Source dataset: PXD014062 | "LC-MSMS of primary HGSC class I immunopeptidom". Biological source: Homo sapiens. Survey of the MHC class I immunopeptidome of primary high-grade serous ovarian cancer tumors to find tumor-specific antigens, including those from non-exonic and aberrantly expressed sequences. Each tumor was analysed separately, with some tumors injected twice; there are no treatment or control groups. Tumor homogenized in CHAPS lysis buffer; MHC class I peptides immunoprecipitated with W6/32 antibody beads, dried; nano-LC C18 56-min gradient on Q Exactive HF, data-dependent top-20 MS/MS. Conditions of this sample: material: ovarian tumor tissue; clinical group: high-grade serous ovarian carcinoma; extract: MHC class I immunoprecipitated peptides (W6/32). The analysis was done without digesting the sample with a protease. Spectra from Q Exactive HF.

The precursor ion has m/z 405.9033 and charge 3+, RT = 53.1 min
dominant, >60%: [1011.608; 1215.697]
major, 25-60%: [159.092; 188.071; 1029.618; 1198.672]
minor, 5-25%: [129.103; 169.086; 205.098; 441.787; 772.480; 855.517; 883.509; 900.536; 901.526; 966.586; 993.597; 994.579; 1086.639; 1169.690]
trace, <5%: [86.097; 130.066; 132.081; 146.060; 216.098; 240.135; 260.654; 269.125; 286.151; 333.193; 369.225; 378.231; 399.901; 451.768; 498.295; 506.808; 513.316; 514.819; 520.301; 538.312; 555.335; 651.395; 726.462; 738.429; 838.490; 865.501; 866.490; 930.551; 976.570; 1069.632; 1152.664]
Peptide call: ERLRISQKW, 0.99
Molecular formula: C54H90N18O14 | Monoisotopic mass: 1214.6884 Da | Precursor error: -0.3 ppm | Share of listed intensity explained: 55% | Cleavages seen: 5 of 8 | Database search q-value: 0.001 | Protein match: von Willebrand factor (VWF, P04275) | Location: 1305-1313 | Organism: Homo sapiens
Identified fragments: b8 1011.608, prec 1215.697, immonium W 159.092, b7 883.509, b8-NH3 994.579, y1 205.098, a7 855.517, b8-H2O 993.597, b7-NH3 866.490, prec-H2O^3 399.901, b6^2 378.231, immonium L/I 86.097, b4 555.335, y8-NH3 1069.632, b6-NH3 738.429, b7-H2O 865.501, b5-NH3 651.395, b4-NH3 538.312, b2 286.151, y7 930.551, b2-NH3 269.125, y2 333.193, SQ internal 216.098, b6-H2O^2 369.225